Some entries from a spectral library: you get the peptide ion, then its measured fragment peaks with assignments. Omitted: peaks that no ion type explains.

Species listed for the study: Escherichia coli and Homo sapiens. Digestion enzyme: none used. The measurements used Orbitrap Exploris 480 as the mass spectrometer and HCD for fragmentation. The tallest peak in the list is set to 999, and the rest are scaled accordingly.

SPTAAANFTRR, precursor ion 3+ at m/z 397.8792
- 504.27 999 <y(9)^2>
- 453.75 616 <y(8)^2>
- 418.23 296 <y(7)^2>
- 157.10 281 <a(2)>
- 368.87 188 <y(10)^3>
- 509.26 157 <b(10)^2>
- 185.09 136 <b(2)>
- 175.12 130 <y(1)>
- 173.09 87 <int(TA)>
- 552.80 86 <y(10)^2>
- 495.27 74 <y(9)-18^2>
- 171.11 70 <int(PT-28)>
- 747.39 69 <y(6)-17>
- 145.10 69 <int(TA-28)>
- 115.09 65 <int(AA-28)>
- 382.71 64 <y(6)^2>
- 676.35 60 <y(5)-17>
- 143.08 58 <int(AA)>
- 818.42 58 <y(7)-17>
- 199.11 50 <int(PT)>
- 562.31 42 <y(4)-17>
- 120.08 41 <imm F>
- 155.08 36 <int(TA-18)>
- 244.13 35 <int(TAA)>
- 543.79 32 <y(10)-18^2>
- 112.09 32 <imm R-17>
- 415.24 27 <y(3)-17>
- 544.28 22 <y(10)-17^2>
- 226.12 22 <int(TAA-18)>
- 268.13 21 <b(3)-18>
- 764.42 21 <y(6)>
- 693.38 20 <y(5)>
- 181.10 20 <int(PT-18)>
- 391.88 20 <p-18^3>
- 579.34 20 <y(4)>
- 409.72 16 <y(7)-17^2>
- 186.09 16 <int(AN)>
P(correct): 99%

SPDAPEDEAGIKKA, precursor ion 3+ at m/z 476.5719
- 529.28 999 <y(10)^2>
- 157.10 624 <a(2)>
- 447.56 395 <y(13)^3>
- 300.12 382 <b(3)>
- 185.09 322 <b(2)>
- 218.15 304 <y(2)>
- 516.35 292 <y(5)>
- 831.46 236 <y(8)>
- 371.16 226 <b(4)>
- 564.80 215 <y(11)^2>
- 346.25 214 <y(3)>
- 294.20 205 <y(6)^2>
- 622.31 195 <y(12)^2>
- 284.12 192 <int(PDA)>
- 342.13 177 <int(PED)>
- 1057.55 175 <y(10)>
- 712.28 166 <b(7)>
- 960.50 164 <y(9)>
- 716.43 140 <y(7)>
- 282.11 119 <b(3)-18>
- 200.14 116 <y(2)-18>
- 625.25 110 <int(PDAPED)>
- 520.28 99 <y(10)-18^2>
- 349.71 94 <y(7)-18^2>
- 201.12 90 <y(2)-17>
- 258.68 89 <y(5)^2>
- 471.17 85 <int(PEDE)>
P(correct): 99%